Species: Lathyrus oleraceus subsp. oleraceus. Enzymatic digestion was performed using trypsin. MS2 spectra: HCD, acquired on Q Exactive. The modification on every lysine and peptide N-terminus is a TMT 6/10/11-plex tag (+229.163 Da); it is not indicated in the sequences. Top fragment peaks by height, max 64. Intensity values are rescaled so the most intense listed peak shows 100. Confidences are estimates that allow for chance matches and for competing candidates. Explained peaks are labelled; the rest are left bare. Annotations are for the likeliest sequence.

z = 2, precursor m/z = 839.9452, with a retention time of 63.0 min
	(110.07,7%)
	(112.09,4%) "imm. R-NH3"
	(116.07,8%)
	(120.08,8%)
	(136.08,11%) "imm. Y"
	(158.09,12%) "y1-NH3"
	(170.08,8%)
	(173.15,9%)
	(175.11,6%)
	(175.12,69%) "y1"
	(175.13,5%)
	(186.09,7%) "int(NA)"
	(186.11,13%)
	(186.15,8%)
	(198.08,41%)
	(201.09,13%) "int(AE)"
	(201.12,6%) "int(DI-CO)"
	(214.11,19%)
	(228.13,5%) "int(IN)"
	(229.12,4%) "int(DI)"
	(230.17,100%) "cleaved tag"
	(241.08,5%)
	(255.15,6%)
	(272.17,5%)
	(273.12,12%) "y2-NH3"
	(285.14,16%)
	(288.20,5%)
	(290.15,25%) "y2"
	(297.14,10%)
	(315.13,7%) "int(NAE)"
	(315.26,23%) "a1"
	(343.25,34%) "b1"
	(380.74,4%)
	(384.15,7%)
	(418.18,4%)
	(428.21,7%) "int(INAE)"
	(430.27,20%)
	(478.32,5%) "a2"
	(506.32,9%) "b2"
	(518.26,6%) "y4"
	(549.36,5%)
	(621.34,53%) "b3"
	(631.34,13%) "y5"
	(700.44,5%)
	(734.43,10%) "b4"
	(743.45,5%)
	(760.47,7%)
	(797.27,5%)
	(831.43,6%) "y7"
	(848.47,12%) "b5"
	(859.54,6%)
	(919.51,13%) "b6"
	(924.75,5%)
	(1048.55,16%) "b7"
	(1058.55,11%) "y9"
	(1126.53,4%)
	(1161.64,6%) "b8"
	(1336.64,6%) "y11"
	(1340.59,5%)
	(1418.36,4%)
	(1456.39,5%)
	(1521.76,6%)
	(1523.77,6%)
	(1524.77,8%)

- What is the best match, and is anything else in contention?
  LYDINAELVEDR
How sure: high, 99%
Also possible: none found

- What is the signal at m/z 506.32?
  Ion b2 is the peak at m/z 506.32: the first 2 residues (LY), charge 1+.

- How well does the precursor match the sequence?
  The calculated m/z comes out at 839.9461, for an error of -1.1 ppm.